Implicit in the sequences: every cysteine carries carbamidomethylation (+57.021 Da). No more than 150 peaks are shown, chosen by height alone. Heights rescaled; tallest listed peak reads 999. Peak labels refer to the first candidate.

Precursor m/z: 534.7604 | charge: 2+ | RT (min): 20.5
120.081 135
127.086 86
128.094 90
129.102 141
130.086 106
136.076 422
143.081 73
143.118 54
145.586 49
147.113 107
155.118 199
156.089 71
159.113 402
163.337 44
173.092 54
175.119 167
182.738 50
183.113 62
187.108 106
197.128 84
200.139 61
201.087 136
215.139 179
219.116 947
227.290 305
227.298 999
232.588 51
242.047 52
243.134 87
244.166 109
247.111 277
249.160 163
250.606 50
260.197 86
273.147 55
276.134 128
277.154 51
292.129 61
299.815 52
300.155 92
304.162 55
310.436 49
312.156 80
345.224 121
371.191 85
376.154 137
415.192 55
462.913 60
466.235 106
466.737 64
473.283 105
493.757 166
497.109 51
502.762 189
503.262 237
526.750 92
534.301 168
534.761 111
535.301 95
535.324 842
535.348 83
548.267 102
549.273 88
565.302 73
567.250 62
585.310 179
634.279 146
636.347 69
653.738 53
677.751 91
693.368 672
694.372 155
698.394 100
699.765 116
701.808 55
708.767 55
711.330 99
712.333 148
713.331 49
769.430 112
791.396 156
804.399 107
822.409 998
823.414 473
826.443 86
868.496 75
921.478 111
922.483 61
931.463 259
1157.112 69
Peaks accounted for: y1 +R (175.119), y3 +GL (345.224), y4 +Q (473.283), y5 +Y (636.347), y6 +G (693.368), y7 +E (822.409), y8 +V (921.478), b2 +M[+15.9949]V (247.111), b3 +E (376.154), y7-H2O (804.399), b2-CH4SO (183.113), b3-CH4SO (312.156), a2 (219.116), precursor-CH4SO^2 (502.762), precursor^2 (534.761), Imm-Y (136.076), precursor-CH4SO^2 isotope (503.262), y6 isotope (694.372), y7 isotope (823.414), y8 isotope (922.483)
Top hit: M[+15.9949]VEGYQGLR, confident, 99%
Mods: oxidation on M1
Calculated mass: 1067.5070 Da
Precursor error: -0.7 ppm
Share of listed intensity explained: 39%
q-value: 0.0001
Protein match: Plectin (PLEC, Q15149)
Residues: 308-316
Taxon: Homo sapiens
Observed mass: 1067.506 Da
Order taken from the database: G7-L8

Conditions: Organism: Homo sapiens. enzyme=trypsin. Run on Orbitrap Exploris 480, fragmented with HCD.